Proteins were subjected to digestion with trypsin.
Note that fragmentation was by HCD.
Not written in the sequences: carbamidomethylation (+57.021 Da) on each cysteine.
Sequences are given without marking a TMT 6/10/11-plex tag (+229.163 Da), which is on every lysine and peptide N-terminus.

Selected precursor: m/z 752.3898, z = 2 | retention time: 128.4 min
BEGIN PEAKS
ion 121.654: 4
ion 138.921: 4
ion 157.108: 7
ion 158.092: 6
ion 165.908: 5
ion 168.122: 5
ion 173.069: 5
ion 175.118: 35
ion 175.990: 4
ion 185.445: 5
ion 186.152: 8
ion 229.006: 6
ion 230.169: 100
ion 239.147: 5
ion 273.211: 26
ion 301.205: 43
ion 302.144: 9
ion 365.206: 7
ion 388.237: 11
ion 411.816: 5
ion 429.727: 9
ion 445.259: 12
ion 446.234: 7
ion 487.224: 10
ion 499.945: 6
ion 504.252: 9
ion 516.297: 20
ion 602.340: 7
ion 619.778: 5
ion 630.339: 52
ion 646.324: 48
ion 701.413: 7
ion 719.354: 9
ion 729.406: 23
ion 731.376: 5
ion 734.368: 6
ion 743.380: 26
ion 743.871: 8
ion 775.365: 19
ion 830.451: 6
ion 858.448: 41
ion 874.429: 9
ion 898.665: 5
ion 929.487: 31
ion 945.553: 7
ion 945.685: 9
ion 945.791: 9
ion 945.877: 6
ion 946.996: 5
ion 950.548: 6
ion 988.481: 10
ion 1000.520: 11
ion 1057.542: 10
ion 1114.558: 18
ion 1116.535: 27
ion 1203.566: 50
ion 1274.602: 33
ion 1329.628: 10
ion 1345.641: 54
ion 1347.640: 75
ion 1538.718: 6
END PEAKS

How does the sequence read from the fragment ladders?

At charge 2+, a precursor m/z of 752.3898 gives a neutral mass of 1502.765 Da.

y ions read from the C-terminal end; the starting point is water plus a proton (19.018):
y1 175.118: +156.100 = R
y ion 504.252: +329.134 = unidentified residues
y ion 646.324: +142.072 = a gap consistent with A + A
y ion 775.365: +129.041 = E
y ion 874.429: +99.064 = V
y ion 988.481: +114.052 = N
y ion 1116.535: +128.054 = possibly Q, or A + G
y ion 1203.566: +87.031 = S
Spacing between the final y ion and MH+: 300.21 = A with the terminal +229.16

b series from the N-terminal end, starting value H+ (1.007):
b1 301.205: +300.198 = A with the terminal +229.16
b2 388.237: +87.032 = S
b3 445.259: +57.022 = G
b4 516.297: +71.038 = A
b5 630.339: +114.042 = N
b6 729.406: +99.067 = V
b7 858.448: +129.042 = E
b8 929.487: +71.039 = A
b9 1000.520: +71.033 = A
b10 1057.542: +57.022 = G
b11 1114.558: +57.016 = G

Joining the ladders at b 1114.558 and y 175.118: 215.10 = possibly N + T, or Q + S

That gives ASGANVEAAGG<215.10>R; these steps do not settle the rest.

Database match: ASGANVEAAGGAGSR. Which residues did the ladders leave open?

Gap 215.10 -> AGS (215.091)
Total: 1502.764 Da calculated, 1502.765 Da from the precursor.

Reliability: 99%
Peak labels: 175.118 y1, 504.252 y6, 646.324 y8, 775.365 y9, 874.429 y10, 988.481 y11, 1116.535 y13, 1203.566 y14, 301.205 b1, 388.237 b2, 445.259 b3, 516.297 b4, 630.339 b5, 729.406 b6, 858.448 b7, 929.487 b8, 1000.520 b9, 1057.542 b10, 1114.558 b11, 157.108 y1-H2O, 158.092 y1-NH3, 302.144 y3-NH3, 487.224 y6-NH3, 273.211 a1, 602.340 a5, 701.413 a6, 830.451 a7, 743.380 precursor-H2O²⁺, 743.871 precursor-NH3²⁺, 230.169 whole tag